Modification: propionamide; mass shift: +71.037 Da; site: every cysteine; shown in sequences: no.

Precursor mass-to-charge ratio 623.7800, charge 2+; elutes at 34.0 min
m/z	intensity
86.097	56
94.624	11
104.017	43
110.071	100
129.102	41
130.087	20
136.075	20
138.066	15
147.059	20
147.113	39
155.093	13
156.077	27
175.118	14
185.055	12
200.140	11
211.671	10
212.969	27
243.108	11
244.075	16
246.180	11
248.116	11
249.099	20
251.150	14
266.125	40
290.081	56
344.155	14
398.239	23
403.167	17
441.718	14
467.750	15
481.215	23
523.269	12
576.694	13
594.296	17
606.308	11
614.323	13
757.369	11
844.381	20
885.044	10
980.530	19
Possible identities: {"CDLSYLHTSH": 0.99}
Calculated mass: 1245.5448 Da
Mass error: +0.5 ppm
Protein's organism: Bos taurus
Residues whose order the peaks leave open: C1-D2
Identified fragments:
mz,ion
156.077,y1
243.108,y2
344.155,y3
481.215,y4
594.296,y5
757.369,y6
844.381,y7
290.081,b2
403.167,b3
138.066,y1-18
147.059,a1
251.150,internal LH
86.097,immonium L/I
110.071,immonium H
136.075,immonium Y

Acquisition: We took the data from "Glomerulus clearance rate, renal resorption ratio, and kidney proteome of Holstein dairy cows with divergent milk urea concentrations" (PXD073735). The origin of the sample is Bos taurus. Experimental condition: strain: German Holstein; material: kidney cortex and medulla; medium: total mixed ration, 15% crude protein. Protease: trypsin. The instrument used was Q Exactive HF.